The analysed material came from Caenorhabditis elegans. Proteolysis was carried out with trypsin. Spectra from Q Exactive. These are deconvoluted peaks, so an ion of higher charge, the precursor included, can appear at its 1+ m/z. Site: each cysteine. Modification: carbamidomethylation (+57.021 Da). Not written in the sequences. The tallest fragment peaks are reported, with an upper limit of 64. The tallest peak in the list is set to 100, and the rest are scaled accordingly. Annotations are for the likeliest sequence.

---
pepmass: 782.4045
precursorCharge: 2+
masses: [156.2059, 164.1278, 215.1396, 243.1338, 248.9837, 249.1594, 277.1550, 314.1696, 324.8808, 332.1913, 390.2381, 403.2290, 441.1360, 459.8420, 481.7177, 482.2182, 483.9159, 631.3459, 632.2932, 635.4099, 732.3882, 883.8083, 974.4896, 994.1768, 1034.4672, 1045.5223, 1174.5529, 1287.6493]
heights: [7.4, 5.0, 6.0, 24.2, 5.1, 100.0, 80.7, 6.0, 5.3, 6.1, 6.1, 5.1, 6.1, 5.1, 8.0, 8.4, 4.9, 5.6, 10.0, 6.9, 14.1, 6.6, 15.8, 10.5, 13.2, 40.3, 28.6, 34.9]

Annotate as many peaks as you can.
332.19 y3 +NAK, 403.23 y4 +A, 631.35 y6 +DL, 732.39 y7 +T, 974.49 y9 +NQ, 1045.52 y10 +A, 1174.55 y11 +E, 1287.65 y12 +I, 277.16 b2 +YI, 390.24 b3 +I, 249.16 a2, 215.14 int IE-CO, 243.13 int IE, 314.17 int IEA

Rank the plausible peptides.
YIIEANQTDLANAK
Certainty: secure, 99%